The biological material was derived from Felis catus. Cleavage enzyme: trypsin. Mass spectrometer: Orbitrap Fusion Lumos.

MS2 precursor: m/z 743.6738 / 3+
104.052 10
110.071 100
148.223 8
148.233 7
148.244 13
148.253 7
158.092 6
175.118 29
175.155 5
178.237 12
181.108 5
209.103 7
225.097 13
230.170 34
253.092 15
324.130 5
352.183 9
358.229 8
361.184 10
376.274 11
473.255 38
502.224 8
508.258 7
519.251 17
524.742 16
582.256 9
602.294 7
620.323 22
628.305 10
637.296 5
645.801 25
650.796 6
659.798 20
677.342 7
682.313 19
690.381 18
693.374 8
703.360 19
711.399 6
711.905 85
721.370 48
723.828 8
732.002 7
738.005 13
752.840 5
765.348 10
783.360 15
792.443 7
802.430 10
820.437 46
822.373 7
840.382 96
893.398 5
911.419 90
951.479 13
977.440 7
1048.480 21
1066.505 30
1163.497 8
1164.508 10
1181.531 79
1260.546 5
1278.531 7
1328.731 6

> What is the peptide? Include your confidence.
1. (tmt)-QDFTVMDDHAGTYGTGER [near certain]

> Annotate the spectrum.
* 104.052 = imm M
* 110.071 = imm H
* 158.092 = y1-NH3
* 175.118 = y1
* 181.108 = int. HA-CO
* 209.103 = int. HA
* 225.097 = int. DH-CO
* 230.170 = tag ion
* 253.092 = int. DH
* 324.130 = int. DHA
* 358.229 = b1
* 361.184 = y3
* 473.255 = b2
* 502.224 = y5-NH3
* 519.251 = y5
* 524.742 = y10 2+
* 582.256 = y11 2+
* 620.323 = b3
* 650.796 = b9-H2O 2+
* 659.798 = b9 2+
* 682.313 = y6
* 693.374 = a4
* 703.360 = b4-H2O
* 721.370 = b4
* 723.828 = b11 2+
* 765.348 = y7-H2O
* 783.360 = y7
* 792.443 = a5
* 802.430 = b5-H2O
* 820.437 = b5
* 822.373 = y8-H2O
* 840.382 = y8
* 911.419 = y9
* 951.479 = b6
* 1048.480 = y10
* 1066.505 = b7
* 1163.497 = y11
* 1164.508 = b8-NH3
* 1181.531 = b8
* 1278.531 = y12

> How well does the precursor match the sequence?
The theoretical value, m/z 743.6742, yields a relative error of -0.5 ppm.

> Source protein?
Microtubule-associated protein (MAPT, A0ABI7XG37), residues 6 to 23.

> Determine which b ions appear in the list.
b1, b2, b3, b4, b5, b6, b7, b8, b9 and b11.

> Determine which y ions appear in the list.
y1, y3, y5, y6, y7, y8, y9, y10, y11 and y12.